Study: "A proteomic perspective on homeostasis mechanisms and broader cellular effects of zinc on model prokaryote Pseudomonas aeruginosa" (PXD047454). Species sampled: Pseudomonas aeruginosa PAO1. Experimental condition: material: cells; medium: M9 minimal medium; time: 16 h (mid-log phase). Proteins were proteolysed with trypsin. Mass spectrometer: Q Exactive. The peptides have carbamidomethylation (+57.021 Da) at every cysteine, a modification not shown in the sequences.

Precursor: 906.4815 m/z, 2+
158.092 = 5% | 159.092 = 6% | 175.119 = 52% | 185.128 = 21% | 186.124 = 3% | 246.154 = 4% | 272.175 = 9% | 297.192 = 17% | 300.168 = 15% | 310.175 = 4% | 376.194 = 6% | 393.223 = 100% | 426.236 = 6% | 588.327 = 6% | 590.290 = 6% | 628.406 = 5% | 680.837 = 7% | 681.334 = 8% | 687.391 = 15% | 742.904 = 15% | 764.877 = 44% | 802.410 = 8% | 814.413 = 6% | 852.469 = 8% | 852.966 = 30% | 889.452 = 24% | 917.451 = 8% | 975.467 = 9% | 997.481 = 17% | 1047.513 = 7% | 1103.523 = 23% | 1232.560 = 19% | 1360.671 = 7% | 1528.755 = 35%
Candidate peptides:
#1 LAVPAKEWDDVVWQR (high, 90%)
Molecular formula: C84H126N22O23 | Mass error: +6.5 ppm | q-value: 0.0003 | Protein match: Glucose-6-phosphate 1-dehydrogenase (zwf, O68282) | Protein's organism: Pseudomonas aeruginosa
Annotation:
m/z 175.119: y1
m/z 588.327: y4
m/z 687.391: y5
m/z 802.410: y6
m/z 917.451: y7
m/z 1103.523: y8
m/z 1232.560: y9
m/z 1360.671: y10
m/z 680.837: y10^2
m/z 1528.755: y12
m/z 764.877: y12^2
m/z 814.413: y13^2
m/z 185.128: b2
m/z 158.092: y1-NH3
m/z 297.192: internal PAK
m/z 426.236: internal PAKE
m/z 159.092: imm. W
m/z 681.334: y10^2 isotope